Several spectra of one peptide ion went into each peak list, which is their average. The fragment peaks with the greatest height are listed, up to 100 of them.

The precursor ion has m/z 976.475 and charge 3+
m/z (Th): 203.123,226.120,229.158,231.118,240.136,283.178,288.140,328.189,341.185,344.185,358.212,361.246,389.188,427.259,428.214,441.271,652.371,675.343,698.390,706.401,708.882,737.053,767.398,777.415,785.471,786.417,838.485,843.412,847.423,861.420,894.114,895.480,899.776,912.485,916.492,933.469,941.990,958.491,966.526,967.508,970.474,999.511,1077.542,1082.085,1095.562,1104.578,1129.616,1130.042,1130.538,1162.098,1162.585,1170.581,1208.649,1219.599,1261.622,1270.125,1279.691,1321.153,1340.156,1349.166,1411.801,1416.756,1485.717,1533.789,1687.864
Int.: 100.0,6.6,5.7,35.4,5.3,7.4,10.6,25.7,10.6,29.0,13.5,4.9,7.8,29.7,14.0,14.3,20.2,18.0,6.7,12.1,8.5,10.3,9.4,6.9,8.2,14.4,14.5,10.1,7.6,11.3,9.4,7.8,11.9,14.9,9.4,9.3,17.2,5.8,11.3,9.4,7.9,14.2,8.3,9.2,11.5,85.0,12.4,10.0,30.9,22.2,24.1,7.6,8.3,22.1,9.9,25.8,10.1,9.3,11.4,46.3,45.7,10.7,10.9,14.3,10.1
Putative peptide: MVGTTDDPIDSLEHHAEIAKDGSFTIK
Estimated confidence: 0.99
Modified residues: none | Monoisotopic mass: 2926.4019 Da | Bonds covered: 17 of 26 | Protein's organism: Escherichia coli
Fragment ions: 203.123 is a2, 231.118 is b2, 288.140 is b3, 361.246 is y3, 389.188 is b4, 652.371 is y6, 708.882 is y13^2, 767.398 is y7, 777.415 is y14^2, 895.480 is y8, 899.776 is y25^3, 933.469 is y17-NH3^2, 941.990 is y17^2, 966.526 is y9, 970.474 is p-H2O^3, 999.511 is y18^2, 1095.562 is y20-H2O^2, 1104.578 is y20^2, 1130.042 is b21-NH3^2, 1162.098 is y21^2, 1162.585 is y21^2 iso1, 1208.649 is y11, 1219.599 is y22^2, 1261.622 is y23-NH3^2, 1270.125 is y23^2, 1279.691 is y12, 1340.156 is y25-H2O^2, 1349.166 is y25^2, 1416.756 is y13

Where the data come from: The sample derives from Escherichia coli. Fragmentation was done with HCD.